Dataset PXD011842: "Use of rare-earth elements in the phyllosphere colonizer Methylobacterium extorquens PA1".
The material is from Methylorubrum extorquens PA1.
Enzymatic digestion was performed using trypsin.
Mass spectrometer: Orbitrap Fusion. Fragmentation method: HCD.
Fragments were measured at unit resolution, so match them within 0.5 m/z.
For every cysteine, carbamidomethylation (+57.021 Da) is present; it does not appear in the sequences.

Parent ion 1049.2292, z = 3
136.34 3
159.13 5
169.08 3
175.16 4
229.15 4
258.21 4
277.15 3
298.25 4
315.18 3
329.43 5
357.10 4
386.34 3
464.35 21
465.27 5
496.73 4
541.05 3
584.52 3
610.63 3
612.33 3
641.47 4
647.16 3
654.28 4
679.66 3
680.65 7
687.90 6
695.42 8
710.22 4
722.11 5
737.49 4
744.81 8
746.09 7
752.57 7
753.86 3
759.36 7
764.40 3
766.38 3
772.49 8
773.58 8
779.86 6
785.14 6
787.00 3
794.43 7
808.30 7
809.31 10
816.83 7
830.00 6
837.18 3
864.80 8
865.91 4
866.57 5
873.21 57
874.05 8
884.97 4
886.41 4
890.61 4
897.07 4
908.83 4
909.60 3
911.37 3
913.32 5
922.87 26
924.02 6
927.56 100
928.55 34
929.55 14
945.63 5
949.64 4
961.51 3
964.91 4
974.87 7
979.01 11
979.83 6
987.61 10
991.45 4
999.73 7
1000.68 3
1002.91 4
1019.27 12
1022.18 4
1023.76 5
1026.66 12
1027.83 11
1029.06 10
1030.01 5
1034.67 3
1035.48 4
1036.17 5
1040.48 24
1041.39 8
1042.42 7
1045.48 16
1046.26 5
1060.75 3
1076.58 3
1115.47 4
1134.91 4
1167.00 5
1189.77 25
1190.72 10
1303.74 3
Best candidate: LAWQLGGEHVPAEVGAEVLYVPASAAELIR
Assignment confidence: 0.99
Precursor mass error: +1.6 ppm | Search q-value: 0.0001 | From protein: Urease accessory protein UreE (ureE, A0A1S1P7K5) | Location: 91-120 | Species: Methylorubrum extorquens | Measured neutral mass: 3144.666 Da | Order taken from the database: L1-L5, G6-E17, P22-A23, S24-I29
Interpreted peaks:
* 175.16 = y1+
* 759.36 = y7+
* 927.56 = y9+
* 464.35 = y9++
* 1026.66 = y10+
* 1189.77 = y11+
* 612.33 = b5+
* 873.21 = b17++
* 922.87 = b18++
* 979.01 = b19++
* 1019.27 = y20-H2O++
* 159.13 = imm(W)
* 928.55 = y9+ M+1
* 1190.72 = y11+ M+1